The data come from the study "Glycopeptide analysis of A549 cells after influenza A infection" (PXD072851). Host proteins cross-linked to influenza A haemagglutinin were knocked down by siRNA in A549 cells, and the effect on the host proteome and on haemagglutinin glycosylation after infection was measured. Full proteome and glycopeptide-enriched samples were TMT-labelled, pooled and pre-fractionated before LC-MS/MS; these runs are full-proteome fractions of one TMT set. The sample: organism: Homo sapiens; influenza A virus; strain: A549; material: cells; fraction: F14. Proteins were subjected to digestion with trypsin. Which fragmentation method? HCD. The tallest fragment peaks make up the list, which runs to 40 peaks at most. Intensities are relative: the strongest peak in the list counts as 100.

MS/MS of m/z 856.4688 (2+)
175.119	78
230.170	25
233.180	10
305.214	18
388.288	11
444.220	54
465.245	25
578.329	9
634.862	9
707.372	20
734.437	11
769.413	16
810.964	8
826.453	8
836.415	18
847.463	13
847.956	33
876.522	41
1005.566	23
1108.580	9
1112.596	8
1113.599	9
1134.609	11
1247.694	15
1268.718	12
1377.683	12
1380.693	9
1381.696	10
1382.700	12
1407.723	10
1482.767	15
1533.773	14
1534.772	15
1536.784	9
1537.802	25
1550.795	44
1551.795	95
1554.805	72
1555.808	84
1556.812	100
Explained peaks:
- 175.119: y1
- 305.214: cleaved tag
- 444.220: y4
- 465.245: b1
- 578.329: b2
- 634.862: b5++
- 707.372: b3
- 769.413: b8++
- 836.415: b4
- 847.463: prec-H2O++
- 847.956: prec-NH3++
- 876.522: y5
- 1005.566: y6
- 1134.609: y7
- 1247.694: y8
- 1268.718: b5
Rank 1: [+304.2071]-C[+57.0215]LEEK[+304.2071]PGDR [99%]
Modifications: a TMTpro tag on the N-terminus, carbamidomethylation on C1 and a TMTpro tag on K5 | Precursor error: +0.6 ppm | Explained intensity: 39% | Bonds covered: 6 of 8 | From protein: Large ribosomal subunit protein uL2 (RPL8, P62917) | Position in protein: 115-123 | Species: Homo sapiens | Precursor neutral mass: 1710.923 Da | Order not shown by the fragments: P6-D8